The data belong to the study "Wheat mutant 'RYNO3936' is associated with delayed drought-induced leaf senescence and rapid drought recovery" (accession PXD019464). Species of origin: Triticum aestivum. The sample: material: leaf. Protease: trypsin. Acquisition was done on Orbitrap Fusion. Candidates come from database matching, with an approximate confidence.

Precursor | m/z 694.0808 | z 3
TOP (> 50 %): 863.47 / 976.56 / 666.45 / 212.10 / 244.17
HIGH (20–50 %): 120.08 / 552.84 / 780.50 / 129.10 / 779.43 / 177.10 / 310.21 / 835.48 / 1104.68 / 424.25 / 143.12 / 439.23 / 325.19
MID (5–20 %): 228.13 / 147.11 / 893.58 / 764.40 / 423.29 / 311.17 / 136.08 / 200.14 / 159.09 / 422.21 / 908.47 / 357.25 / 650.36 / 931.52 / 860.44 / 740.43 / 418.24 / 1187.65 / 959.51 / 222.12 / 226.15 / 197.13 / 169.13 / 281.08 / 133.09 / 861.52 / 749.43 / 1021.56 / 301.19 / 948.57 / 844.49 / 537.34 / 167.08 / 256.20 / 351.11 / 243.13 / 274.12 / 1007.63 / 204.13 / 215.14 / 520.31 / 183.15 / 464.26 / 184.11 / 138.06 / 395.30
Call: AGVTIAHGGVIPNINPVLLPK
Probability: 0.50
Runners-up: AGVTIAHGGVLPNINPVLLPK (0.50)
Neutral mass: 2079.221 Da
Explained peaks for the leading candidate: 129.10 is y(1)-18, 147.11 is y(1), 169.13 is int PV-28, 184.11 is int PN-28, 197.13 is int PV, 200.14 is a(3), 212.10 is int PN, 215.14 is int TI, 226.15 is y(2)-18, 228.13 is b(3), 244.17 is y(2), 310.21 is int VIP, 311.17 is b(4)-18, 325.19 is int IPN, 357.25 is y(3), 423.29 is int PVLL, 424.25 is b(5)-18, 439.23 is int PNIN, 552.84 is y(10)^2, 650.36 is b(7), 666.45 is y(6), 764.40 is b(9), 780.50 is y(7), 835.48 is a(10), 863.47 is b(10), 893.58 is y(8), 948.57 is a(11), 976.56 is b(11), 1007.63 is y(9), 1104.68 is y(10), 1187.65 is b(13)